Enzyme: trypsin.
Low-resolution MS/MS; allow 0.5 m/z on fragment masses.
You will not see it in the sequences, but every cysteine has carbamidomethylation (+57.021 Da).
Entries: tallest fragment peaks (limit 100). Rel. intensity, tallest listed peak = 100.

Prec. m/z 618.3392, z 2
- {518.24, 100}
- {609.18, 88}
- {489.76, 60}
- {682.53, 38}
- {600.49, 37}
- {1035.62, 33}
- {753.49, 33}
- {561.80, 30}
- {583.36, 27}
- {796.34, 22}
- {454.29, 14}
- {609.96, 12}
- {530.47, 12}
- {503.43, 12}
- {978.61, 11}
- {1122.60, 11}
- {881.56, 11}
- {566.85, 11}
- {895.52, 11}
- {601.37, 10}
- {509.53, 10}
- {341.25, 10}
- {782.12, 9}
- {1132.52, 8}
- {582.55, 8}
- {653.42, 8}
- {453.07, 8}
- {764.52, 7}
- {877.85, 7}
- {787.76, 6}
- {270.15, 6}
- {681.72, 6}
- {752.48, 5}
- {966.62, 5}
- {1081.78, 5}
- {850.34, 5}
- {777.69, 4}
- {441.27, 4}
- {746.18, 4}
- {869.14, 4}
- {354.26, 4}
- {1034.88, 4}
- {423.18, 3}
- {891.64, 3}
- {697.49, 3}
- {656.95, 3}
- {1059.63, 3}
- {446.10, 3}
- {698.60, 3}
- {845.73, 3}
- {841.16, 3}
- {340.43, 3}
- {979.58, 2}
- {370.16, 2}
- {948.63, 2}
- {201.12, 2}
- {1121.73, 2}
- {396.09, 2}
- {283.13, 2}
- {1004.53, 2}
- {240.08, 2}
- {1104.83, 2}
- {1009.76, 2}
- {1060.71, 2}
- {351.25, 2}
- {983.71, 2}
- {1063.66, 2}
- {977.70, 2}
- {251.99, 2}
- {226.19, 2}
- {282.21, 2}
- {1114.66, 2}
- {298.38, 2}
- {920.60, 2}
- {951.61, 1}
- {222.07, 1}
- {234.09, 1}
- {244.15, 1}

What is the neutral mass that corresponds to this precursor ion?
1234.664 Da [(m/z − 1.00728) × 2].

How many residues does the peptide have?
12 residues in total.

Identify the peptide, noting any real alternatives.
LSGPQAVEIADK[Label:13C(6)15N(2)] (very high)

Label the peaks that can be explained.
201.12 [b2]; 270.15 [y2]; 341.25 [y3]; 441.27 [y8^2+]; 454.29 [y4]; 489.76 [y9^2+]; 509.53 [y10-H2O^2+]; 518.24 [y10^2+]; 561.80 [y11^2+]; 583.36 [y5]; 609.18 [prec-H2O^2+]; 653.42 [b7]; 682.53 [y6]; 753.49 [y7]; 764.52 [b8-H2O]; 881.56 [y8]; 895.52 [b9]; 948.63 [b10-H2O]; 966.62 [b10]; 978.61 [y9]; 979.58 [y9 iso1]; 1035.62 [y10]; 1122.60 [y11]